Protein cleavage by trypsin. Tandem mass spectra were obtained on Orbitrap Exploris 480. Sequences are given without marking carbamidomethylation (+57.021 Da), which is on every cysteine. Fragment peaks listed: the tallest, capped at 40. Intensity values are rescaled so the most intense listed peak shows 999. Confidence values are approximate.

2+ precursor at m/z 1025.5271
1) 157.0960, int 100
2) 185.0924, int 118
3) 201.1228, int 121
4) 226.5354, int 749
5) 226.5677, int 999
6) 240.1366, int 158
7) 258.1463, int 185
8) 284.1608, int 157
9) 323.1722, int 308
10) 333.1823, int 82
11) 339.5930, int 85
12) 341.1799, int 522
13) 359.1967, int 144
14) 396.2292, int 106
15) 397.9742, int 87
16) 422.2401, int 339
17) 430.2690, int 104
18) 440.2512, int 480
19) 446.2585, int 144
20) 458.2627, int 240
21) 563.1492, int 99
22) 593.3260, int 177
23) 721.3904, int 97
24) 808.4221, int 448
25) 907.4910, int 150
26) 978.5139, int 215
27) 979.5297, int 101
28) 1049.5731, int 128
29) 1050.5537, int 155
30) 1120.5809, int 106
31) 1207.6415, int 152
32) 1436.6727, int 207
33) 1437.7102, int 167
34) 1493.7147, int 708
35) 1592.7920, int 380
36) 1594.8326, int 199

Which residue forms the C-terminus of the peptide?
Lysine, written K.

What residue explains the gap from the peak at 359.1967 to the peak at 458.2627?
They sit 99.0660 apart, and that matches valine (V) (residue mass 99.0684).

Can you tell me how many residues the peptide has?
22 residues in total.

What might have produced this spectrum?
GVTTVVGGGDSAAAVSQFGLEK
Reliability: confident, 99%
Other possibilities: n/a

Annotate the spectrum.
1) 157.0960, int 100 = b(2)
2) 185.0924, int 118 = none
3) 201.1228, int 121 = int VT
4) 226.5354, int 749 = none
5) 226.5677, int 999 = none
6) 240.1366, int 158 = b(3)-H2O
7) 258.1463, int 185 = b(3)
8) 284.1608, int 157 = none
9) 323.1722, int 308 = none
10) 333.1823, int 82 = none
11) 339.5930, int 85 = none
12) 341.1799, int 522 = b(4)-H2O
13) 359.1967, int 144 = b(4)
14) 396.2292, int 106 = none
15) 397.9742, int 87 = none
16) 422.2401, int 339 = none
17) 430.2690, int 104 = a(5)
18) 440.2512, int 480 = b(5)-H2O
19) 446.2585, int 144 = y(4)
20) 458.2627, int 240 = b(5)
21) 563.1492, int 99 = none
22) 593.3260, int 177 = y(5)
23) 721.3904, int 97 = y(6)
24) 808.4221, int 448 = y(7)
25) 907.4910, int 150 = y(8)
26) 978.5139, int 215 = y(9)
27) 979.5297, int 101 = none
28) 1049.5731, int 128 = y(10)
29) 1050.5537, int 155 = none
30) 1120.5809, int 106 = y(11)
31) 1207.6415, int 152 = y(12)
32) 1436.6727, int 207 = none
33) 1437.7102, int 167 = none
34) 1493.7147, int 708 = y(16)
35) 1592.7920, int 380 = y(17)
36) 1594.8326, int 199 = none

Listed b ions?
b2, b3, b4 and b5.